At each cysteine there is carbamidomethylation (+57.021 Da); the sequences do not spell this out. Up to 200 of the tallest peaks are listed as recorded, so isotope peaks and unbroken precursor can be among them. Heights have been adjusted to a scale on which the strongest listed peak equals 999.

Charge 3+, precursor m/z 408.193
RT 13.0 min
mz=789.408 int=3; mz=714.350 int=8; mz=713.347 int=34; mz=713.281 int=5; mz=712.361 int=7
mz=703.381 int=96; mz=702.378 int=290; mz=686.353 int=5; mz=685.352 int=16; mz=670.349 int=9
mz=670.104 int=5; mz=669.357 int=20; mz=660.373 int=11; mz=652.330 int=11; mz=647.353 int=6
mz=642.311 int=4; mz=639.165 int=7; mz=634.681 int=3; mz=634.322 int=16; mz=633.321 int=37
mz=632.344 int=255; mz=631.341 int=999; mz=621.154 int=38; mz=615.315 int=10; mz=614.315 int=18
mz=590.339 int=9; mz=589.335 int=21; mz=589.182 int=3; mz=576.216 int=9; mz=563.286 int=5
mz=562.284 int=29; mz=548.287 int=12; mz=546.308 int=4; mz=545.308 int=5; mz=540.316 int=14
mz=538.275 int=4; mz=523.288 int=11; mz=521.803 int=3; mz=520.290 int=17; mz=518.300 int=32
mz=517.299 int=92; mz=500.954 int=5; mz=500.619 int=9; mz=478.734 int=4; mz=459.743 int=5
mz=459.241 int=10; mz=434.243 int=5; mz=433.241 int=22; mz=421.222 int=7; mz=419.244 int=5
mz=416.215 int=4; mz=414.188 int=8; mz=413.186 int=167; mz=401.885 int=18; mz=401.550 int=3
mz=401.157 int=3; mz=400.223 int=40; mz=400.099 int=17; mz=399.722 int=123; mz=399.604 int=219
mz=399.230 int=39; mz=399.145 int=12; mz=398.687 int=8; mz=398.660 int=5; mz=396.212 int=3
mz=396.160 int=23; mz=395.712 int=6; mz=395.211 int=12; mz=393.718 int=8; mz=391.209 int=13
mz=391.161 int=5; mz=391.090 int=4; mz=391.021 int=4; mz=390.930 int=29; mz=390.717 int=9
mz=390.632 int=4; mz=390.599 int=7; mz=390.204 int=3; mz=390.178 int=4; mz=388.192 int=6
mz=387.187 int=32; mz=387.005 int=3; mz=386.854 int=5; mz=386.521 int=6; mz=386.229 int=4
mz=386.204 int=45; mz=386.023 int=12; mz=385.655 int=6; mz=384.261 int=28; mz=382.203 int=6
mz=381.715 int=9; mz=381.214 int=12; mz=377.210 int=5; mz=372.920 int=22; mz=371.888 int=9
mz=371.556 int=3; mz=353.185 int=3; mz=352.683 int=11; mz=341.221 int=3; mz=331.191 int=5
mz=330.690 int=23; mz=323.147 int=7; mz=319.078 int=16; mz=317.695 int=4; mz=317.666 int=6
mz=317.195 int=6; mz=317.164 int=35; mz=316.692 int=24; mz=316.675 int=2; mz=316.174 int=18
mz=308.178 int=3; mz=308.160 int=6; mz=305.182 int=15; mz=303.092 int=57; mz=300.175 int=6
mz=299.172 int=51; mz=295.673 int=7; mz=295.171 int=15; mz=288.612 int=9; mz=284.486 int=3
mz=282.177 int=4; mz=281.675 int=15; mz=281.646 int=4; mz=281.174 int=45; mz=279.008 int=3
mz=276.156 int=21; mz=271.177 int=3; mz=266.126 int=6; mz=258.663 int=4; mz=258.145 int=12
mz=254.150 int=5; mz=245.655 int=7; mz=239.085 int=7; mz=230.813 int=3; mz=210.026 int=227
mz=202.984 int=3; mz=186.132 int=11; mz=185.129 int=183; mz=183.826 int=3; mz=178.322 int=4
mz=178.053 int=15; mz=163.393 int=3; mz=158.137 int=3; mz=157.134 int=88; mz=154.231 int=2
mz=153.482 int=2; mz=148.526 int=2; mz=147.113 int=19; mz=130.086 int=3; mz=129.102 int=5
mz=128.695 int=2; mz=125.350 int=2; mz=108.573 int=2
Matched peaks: 271.177 y2-17; 288.612 b5(2+); 419.244 y3; 421.222 y7(2+); 478.734 y8(2+); 548.287 y4; 576.216 b5; 647.353 y5
Assignment: HEDGHVEMLR
Estimated confidence: tentative, 60%
Alternatives: something else [tentative, 40%]

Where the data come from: Sampled organism(s): Staphylococcus aureus. Sample conditions: strain: USA300 JE2; material: cells; medium: tryptic soy agar with 100 mM MgCl2; time: 24 h growth; extract: streptavidin enrichment of probe-labelled proteins. Protease for the digest: trypsin. Acquisition details: instrument LTQ Orbitrap, fragmentation CID.